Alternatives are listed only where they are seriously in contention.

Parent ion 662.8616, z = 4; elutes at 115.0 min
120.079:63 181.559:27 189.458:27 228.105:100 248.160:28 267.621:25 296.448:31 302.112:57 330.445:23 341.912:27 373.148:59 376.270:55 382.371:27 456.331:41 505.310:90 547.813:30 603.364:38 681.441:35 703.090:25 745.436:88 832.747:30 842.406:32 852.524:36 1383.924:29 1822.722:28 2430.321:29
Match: [TMT6plex]-ILM[Oxidation]AAPGM[Oxidation]AIPPFIMNTLEK[TMT6plex] (50%); alternatively [TMT6plex]-ILM[Oxidation]AAPGMAIPPFIM[Oxidation]NTLEK[TMT6plex] (40%)
Protein match: Sideroflexin-1 (Sfxn1, Q99JR1) | Position in protein: 234-253 | Species: Mus musculus | Precursor neutral mass: 2647.417 Da
Assignments (best match): 376.270 y1; 505.310 y2; 456.331 b2; 603.364 b3; 745.436 b5; 681.441 b5-CH4SO; 302.112 internal-PGM[Oxidation]; 373.148 internal-APGM[Oxidation]; 120.079 F immonium

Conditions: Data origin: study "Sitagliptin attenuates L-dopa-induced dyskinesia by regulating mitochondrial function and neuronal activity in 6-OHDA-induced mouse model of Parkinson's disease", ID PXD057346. Sample species: Mus musculus. Sample conditions: run type: fraction series; material: striatum; mixed conditions: vehicle + L-dopa and sitagliptin + L-dopa; fraction: fraction 11. Peptides were produced with trypsin as the protease. MS/MS on Orbitrap Exploris 240, fragmentation by HCD.